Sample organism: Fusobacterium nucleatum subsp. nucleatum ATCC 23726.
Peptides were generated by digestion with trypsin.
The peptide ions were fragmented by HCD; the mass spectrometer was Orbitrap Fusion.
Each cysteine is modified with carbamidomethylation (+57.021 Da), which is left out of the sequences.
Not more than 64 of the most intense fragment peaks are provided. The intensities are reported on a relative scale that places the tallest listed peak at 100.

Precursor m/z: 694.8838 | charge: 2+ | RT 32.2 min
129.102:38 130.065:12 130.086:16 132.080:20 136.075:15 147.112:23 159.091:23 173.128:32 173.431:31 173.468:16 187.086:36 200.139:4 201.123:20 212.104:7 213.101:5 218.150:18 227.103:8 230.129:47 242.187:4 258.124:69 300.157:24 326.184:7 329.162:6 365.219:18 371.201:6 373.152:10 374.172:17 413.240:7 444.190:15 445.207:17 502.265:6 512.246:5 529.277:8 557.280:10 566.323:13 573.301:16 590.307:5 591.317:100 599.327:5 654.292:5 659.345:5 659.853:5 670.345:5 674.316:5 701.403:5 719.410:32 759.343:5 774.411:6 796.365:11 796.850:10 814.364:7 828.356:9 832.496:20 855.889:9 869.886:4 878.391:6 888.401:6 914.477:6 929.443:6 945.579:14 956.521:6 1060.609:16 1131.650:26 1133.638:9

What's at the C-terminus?
Lysine, written K.

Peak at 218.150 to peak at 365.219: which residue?
The spacing of 147.069 matches phenylalanine (F), whose residue mass is 147.068.

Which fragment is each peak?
{"y1 +K": 147.112, "y2 +A": 218.150, "y3 +F": 365.219, "y5 +PE": 591.317, "y6 +K": 719.410, "y7 +L": 832.496, "y8 +L": 945.579, "y9 +D": 1060.609, "y10 +A": 1131.650, "y10^2": 566.323, "b2 +AW": 258.124, "b3 +A": 329.162, "b4 +D": 444.190, "b5 +L": 557.280, "y1-H2O": 129.102, "y1-NH3": 130.086, "y2-H2O": 200.139, "y2-NH3": 201.123, "y5-H2O": 573.301, "y6-H2O": 701.403, "a2": 230.129, "a5": 529.277, "int(PE)": 227.103, "int(LK)": 242.187, "int(ADL)": 300.157, "int(WAD)": 373.152, "int(PEF)": 374.172, "int(ADLL)": 413.240, "int(PEFA)": 445.207, "int(KPEF)": 502.265, "immonium W": 159.091}

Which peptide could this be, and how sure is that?
AWADLLKPEFAK
ID confidence: 99%
Also possible: none

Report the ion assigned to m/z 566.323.
m/z 566.323 is labelled y10^2, which refers to the last 10 residues (ADLLKPEFAK), charge 2+.

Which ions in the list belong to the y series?
y1, y2, y3, y5, y6, y7, y8, y9 and y10.